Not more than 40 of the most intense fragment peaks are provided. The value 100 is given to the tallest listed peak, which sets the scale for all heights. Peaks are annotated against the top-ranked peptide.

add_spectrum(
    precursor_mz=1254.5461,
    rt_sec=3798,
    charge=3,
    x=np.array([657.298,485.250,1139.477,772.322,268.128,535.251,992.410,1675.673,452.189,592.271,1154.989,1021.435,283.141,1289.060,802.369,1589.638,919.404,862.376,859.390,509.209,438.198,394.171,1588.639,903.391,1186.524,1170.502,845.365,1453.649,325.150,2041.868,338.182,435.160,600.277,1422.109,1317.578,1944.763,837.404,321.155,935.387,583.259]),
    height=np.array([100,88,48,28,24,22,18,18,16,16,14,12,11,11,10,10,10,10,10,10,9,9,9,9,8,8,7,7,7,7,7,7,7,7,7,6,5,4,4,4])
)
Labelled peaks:
internal GPP(ox): 268.128
y2-17: 321.155
internal GPP(ox)G: 325.150
y2: 338.182
internal P(ox)GP(ox)PG: 438.198
y3: 485.250
internal PP(ox)GP(ox)PG: 535.251
y4-17: 583.259
y4: 600.277
y5: 657.298
y6: 772.322
b9-17: 845.365
b9: 862.376
b10: 919.404
y7: 935.387
y8: 992.410
y19^2+: 1021.435
y9: 1139.477
y22^2+: 1154.989
b13: 1186.524
y28^2+: 1422.109
b16: 1453.649
y14: 1588.639
y14 isotope: 1589.638
y15: 1675.673
y19: 2041.868
Best match: GP(ox)QGHQGP(ox)AGPP(ox)GP(ox)PGP(ox)PGPP(ox)GVSGGGYDFGYDGDFYR - very low, 10% or GP(ox)QGHQGP(ox)AGP(ox)PGPP(ox)GP(ox)PGPP(ox)GVSGGGYDFGYDGDFYR - very low, 10% or GP(ox)QGHQGP(ox)AGP(ox)PGP(ox)PGPP(ox)GPP(ox)GVSGGGYDFGYDGDFYR - very low, 10%
Neutral mass: 3760.616 Da

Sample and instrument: Biological source: Homo sapiens. Sample details: material: skin, hip; extract: insoluble ECM fraction (CNBr digest). Digestion of the proteins employed trypsin. MS/MS acquired on LTQ Orbitrap Velos.